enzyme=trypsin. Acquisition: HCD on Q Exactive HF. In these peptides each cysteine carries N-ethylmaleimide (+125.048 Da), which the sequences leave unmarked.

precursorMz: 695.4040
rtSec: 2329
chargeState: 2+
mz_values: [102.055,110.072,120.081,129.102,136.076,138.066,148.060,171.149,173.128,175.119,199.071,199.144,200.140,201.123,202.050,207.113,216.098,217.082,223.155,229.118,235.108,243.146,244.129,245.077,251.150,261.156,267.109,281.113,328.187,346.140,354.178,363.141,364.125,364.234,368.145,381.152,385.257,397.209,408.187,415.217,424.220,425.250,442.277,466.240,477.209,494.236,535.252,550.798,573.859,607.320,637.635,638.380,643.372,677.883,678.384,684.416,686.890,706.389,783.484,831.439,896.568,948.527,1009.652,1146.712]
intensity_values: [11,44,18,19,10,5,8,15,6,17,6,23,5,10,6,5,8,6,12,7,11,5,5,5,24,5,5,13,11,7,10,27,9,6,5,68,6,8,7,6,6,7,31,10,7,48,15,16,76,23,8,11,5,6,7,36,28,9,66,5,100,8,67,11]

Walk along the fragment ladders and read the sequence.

The precursor m/z of 695.4040 at charge 2+ translates to a neutral mass of 1388.793 Da.

y series from the C-terminal end, starting value H2O + H+ (19.018):
y1 175.119: +156.101 = R
y3 385.257: +210.138 = possibly L/I + P (order not shown)
y4 442.277: +57.020 = G
y? 684.416: +242.139 = possibly E + L/I, or K + N (order not shown)
y? 783.484: +99.068 = V
y? 896.568: +113.084 = L/I
y? 1009.652: +113.084 = L/I
y? 1146.712: +137.060 = H
Interval from the last y ion to the full peptide (MH+): 243.09 = possibly D + Q, or E + N, or G + W (order not shown)

The b ladder begins at 1.007 (a proton) and is read from the N-terminus:
b? 381.152: +380.145 = a gap of unknown composition
b? 494.236: +113.084 = L/I
b? 607.320: +113.084 = L/I
b? 706.389: +99.069 = V
b? 948.527: +242.138 = possibly E + L/I, or K + N (order not shown)

So far the sequence reads [gap 243.09]HLLV[gap 242.138]G[gap 210.138]R, with masses in place of the unread parts. Each L may be isoleucine.

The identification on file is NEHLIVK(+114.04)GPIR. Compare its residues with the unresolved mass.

243.09 = NE (calculated 243.086)
242.138 = K(+114.04) (calculated 242.138)
210.138 = PI (calculated 210.137)
Whole peptide: calculated 1388.789 Da, measured 1388.793.

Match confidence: 99%
Matched peaks: 102.055 [immonium E], 110.072 [immonium H], 175.119 [y1], 216.098 [a2], 223.155 [int HL-CO], 251.150 [int HL], 267.109 [int EH], 363.141 [b3-H2O], 364.125 [b3-NH3], 364.234 [int HLI], 381.152 [b3], 385.257 [y3], 425.250 [y4-NH3], 442.277 [y4], 466.240 [a4], 477.209 [b4-NH3], 494.236 [b4], 573.859 [y9++], 607.320 [b5], 638.380 [y10++], 684.416 [y5], 686.890 [precursor-NH3++], 706.389 [b6], 783.484 [y6], 896.568 [y7], 948.527 [b7], 1009.652 [y8], 1146.712 [y9]